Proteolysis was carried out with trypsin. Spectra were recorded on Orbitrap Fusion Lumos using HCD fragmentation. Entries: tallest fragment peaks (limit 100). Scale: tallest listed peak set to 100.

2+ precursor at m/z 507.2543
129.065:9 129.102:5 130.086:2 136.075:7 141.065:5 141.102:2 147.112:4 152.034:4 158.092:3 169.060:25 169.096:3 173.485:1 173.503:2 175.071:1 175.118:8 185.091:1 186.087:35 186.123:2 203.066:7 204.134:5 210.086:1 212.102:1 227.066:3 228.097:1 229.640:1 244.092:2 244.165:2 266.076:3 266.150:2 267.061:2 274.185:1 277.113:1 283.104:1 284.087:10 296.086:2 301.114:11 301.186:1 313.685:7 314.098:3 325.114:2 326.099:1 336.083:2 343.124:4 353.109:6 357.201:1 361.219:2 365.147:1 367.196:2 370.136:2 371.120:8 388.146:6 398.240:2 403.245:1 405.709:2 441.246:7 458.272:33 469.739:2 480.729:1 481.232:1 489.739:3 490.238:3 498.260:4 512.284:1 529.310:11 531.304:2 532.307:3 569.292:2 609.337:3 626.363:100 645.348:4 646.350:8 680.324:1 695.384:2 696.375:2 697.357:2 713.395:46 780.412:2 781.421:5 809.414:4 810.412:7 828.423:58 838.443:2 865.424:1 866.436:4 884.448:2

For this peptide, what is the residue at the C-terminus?
Arginine, R.

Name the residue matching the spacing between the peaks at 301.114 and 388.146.
Peak-to-peak difference 87.032; matches serine (S), residue mass 87.032.

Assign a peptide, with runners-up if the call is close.
* GQDSPAPSVR: 99%

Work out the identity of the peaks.
internal PA-CO: 141.102
a2: 158.092
b2-NH3: 169.060
internal PA: 169.096
internal DS-CO: 175.071
y1: 175.118
internal SP: 185.091
b2: 186.087
internal DS: 203.066
internal QD: 244.092
internal PAP: 266.150
y2: 274.185
b3-H2O: 283.104
b3-NH3: 284.087
b3: 301.114
y6²⁺: 313.685
y7²⁺: 357.201
y3: 361.219
b4-H2O: 370.136
b4-NH3: 371.120
b4: 388.146
y8-H2O²⁺: 405.709
y4-NH3: 441.246
y4: 458.272
y9-H2O²⁺: 469.739
y5-NH3: 512.284
y5: 529.310
y6-NH3: 609.337
y6: 626.363
y7-H2O: 695.384
y7-NH3: 696.375
y7: 713.395
y8-H2O: 810.412
y8: 828.423
Probably mixed in: RVFQNYGK [z=2] - y1 147.112, y2 204.134, y3 367.196, b3 403.245, b4 531.304, b5 645.348